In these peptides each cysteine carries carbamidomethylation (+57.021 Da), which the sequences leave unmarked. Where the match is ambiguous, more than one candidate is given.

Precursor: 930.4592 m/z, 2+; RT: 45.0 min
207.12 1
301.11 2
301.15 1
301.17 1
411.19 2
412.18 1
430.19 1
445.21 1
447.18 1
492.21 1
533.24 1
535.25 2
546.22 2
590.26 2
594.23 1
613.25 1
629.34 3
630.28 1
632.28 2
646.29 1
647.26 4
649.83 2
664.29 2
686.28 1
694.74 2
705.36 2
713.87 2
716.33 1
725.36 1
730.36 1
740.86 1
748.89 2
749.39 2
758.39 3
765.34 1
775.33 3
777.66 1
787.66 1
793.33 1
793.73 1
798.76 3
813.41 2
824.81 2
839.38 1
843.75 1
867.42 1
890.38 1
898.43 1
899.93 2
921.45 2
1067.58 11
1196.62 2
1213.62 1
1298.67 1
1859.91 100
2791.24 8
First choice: AYEAQTEPVLEYYRK
Confidence: near certain, 99%
Other contenders: nothing close
Chemical formula: C85H126N20O27
Calculated mass: 1858.9101 Da
Intensity explained: 68%
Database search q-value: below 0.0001
Taxon: Bos taurus
Measured neutral mass: 1858.904 Da
Order not fixed by the main ion series: A1-Y2, A4-T6, V9-E11, Y12-K15
Annotation: 1859.91 prec, 1067.58 y8, 647.26 b6-NH3, 629.34 y4, 775.33 b7-H2O, 546.22 b5-NH3, 813.41 y13²⁺, 921.45 prec-H2O²⁺, 664.29 b6, 749.39 y12²⁺ 13C, 748.89 y12²⁺, 1196.62 y9, 890.38 b8, 793.33 b7, 646.29 b6-H2O

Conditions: Sample species: Bos taurus. Embryo pools lysed, reduced, alkylated and Trypsin/LysC digested with PreOmics iST kit; one embryo-equivalent (~300 ng) on Aurora C18 nanoLC column, 120 min gradient, timsTOF Pro DDA-PASEF; spectral counting quantification. Experimental condition: strain: Holstein (donor dams); material: pooled embryos; setting: developed in vivo; time: blastocyst. The protein sample was treated with trypsin for digestion. The mass spectrometer used for acquisition was timsTOF Pro.